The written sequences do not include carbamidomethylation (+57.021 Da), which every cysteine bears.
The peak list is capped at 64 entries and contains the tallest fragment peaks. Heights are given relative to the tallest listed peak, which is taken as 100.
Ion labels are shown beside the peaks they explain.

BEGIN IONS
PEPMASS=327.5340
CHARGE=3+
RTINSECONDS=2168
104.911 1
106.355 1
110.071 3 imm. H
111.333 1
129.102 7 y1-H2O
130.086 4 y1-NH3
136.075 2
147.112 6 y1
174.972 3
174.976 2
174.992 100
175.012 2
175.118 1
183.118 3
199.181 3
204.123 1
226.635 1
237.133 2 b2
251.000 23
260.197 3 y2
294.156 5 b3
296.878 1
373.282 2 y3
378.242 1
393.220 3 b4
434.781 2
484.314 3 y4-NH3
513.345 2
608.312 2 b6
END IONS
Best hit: VHGVSQLIK (confidence 99%)
PTMs: none; Formula: C44H77N13O12; Precursor mass error: -1.3 ppm; Matched intensity: 19%; Cleavages seen: 6 of 8; Order not shown by the fragments: V1-H2, S5-Q6

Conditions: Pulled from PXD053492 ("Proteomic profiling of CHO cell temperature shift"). Source organism: Cricetulus griseus. Sample details: strain: CHO-K1 (monoclonal antibody producing); material: cells; medium: SFM-II; treatment: 37 °C (no shift). Digestion enzyme: trypsin. Note that the data were acquired on Orbitrap Eclipse with HCD fragmentation.